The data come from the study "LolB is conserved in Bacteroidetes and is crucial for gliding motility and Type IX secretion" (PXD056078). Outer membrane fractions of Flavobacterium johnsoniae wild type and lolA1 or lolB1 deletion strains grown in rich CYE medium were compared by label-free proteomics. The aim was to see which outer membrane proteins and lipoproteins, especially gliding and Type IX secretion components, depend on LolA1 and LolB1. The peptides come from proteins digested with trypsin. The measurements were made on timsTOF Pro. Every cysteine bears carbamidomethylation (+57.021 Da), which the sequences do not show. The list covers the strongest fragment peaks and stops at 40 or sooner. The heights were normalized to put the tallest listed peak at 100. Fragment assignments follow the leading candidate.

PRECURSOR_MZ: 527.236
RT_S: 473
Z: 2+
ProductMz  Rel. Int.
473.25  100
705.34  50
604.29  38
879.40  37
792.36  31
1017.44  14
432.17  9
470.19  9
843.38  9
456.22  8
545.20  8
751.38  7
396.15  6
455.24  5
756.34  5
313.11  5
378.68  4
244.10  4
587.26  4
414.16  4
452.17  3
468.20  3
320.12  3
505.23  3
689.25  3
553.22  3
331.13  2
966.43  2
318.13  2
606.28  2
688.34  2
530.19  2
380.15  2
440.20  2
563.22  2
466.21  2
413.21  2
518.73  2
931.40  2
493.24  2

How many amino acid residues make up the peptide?
Peptide length = 10 residues.

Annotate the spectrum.
473.25 y4, 604.29 y5 +M, 705.34 y6 +T, 792.36 y7 +S, 879.40 y8 +S, 440.20 y8++, 966.43 y9 +S, 456.22 y4-NH3, 587.26 y5-NH3, 244.10 b3-H2O, 331.13 b4-H2O, 432.17 b5-H2O, 518.73 precursor-NH3++

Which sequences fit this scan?
SSSSTMPSNR [99%]

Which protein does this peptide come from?
Vitellogenin II (SAMN05444388_102518, A0A1M5JG88), residues 285 to 294.

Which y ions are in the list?
y4, y5, y6, y7, y8 and y9.

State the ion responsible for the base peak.
m/z 473.25 is assigned as y4, that is, the last 4 residues (PSNR), charge 1+.